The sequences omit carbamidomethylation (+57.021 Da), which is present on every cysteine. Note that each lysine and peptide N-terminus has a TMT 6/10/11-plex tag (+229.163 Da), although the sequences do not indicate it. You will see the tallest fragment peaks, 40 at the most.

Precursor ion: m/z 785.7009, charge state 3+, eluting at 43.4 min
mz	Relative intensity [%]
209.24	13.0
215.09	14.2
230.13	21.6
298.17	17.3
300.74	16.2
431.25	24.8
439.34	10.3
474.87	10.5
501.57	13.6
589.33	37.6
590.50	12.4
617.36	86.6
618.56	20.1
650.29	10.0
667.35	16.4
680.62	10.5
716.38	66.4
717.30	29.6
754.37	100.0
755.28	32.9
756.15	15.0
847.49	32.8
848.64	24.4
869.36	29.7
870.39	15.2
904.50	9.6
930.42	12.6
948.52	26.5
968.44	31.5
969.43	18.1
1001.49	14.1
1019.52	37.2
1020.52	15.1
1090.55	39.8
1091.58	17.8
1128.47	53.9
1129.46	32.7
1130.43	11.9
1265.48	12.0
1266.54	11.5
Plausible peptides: {"SNWVMTAAHCVDSPMTYR": "99%"}
Mods: only the fixed ones | Formula: C98[13C]4H156N27[15N]O30S3 | Calculated monoisotopic mass: 2354.0809 Da | Backbone bonds with an ion: 14 of 17 | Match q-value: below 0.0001 | Protein match: Chymotrypsin-like elastase family member 1 (Cela1, Q91X79) | Position in protein: 63-80 | Organism: Mus musculus | Measured neutral mass: 2354.081 Da | Order not shown by the fragments: P14-M15, T16-R18
Ions assigned:
b2	431.25
y3	439.34
b6(2+)	474.87
a3	589.33
b3	617.36
b3+i	618.56
y5-17	650.29
y5	667.35
y17(3+)	680.62
b4	716.38
b4+i	717.30
y6	754.37
y6+i	755.28
b5	847.49
y7	869.36
y7+i	870.39
b6-18	930.42
b6	948.52
y8	968.44
y8+i	969.43
b7-18	1001.49
b7	1019.52
b7+i	1020.52
b8	1090.55
b8+i	1091.58
y9	1128.47
y9+i	1129.46
y10	1265.48
y10+i	1266.54

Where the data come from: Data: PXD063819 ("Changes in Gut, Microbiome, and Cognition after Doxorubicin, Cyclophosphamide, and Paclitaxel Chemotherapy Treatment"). The sample originates from Mus musculus. Cleaved with trypsin. Acquired on Orbitrap Eclipse. The fragment scans are low resolution (about ±0.5 m/z).